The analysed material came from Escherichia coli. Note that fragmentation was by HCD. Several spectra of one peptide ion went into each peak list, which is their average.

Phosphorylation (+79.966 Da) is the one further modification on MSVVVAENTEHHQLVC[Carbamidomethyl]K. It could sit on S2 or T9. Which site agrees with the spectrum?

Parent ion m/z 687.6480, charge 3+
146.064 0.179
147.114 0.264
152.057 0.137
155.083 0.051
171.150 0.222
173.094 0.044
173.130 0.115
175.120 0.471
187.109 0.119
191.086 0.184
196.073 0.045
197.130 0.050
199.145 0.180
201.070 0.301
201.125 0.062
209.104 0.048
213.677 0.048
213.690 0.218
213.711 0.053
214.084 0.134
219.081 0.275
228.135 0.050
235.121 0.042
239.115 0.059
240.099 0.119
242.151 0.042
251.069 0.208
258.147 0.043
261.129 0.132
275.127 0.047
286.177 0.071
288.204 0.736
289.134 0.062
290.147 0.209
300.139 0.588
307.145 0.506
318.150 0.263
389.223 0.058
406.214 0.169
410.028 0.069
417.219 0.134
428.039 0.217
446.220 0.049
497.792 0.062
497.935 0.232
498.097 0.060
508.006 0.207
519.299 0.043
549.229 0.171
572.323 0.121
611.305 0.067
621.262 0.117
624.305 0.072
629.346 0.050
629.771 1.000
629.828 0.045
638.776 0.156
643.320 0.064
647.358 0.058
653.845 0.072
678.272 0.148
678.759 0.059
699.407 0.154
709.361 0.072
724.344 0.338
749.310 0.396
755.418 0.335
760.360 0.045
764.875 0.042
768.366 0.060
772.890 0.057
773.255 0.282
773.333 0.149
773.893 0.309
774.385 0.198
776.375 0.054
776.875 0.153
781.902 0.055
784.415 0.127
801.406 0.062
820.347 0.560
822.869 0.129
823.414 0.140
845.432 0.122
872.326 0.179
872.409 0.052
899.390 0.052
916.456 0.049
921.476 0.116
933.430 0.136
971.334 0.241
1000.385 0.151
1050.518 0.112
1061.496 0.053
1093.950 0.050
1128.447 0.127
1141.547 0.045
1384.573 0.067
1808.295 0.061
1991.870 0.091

It sits on T9: MSVVVAENT[Phospho]EHHQLVC[Carbamidomethyl]K. Putting the modification on T9 matches b2+ at 219.081, b3+ at 318.150 and y12++ at 773.333; putting it on S2 does not.

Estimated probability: 0.99
Identified fragments: 147.114 y1+, 191.086 a2+, 201.070 b2-H2O+, 219.081 b2+, 286.177 int SVV, 289.134 y2-H2O+, 300.139 b3-H2O+, 307.145 y2+, 318.150 b3+, 389.223 a4+, 406.214 y3+, 417.219 b4+, 519.299 y4+, 624.305 y10-H3PO4++, 647.358 y5+, 724.344 y12-H3PO4++, 773.333 y12++, 784.415 y6+, 822.869 y13++, 823.414 y14-H3PO4++, 872.409 y14++, 916.456 y16-H3PO4++, 921.476 y7+, 1050.518 y8+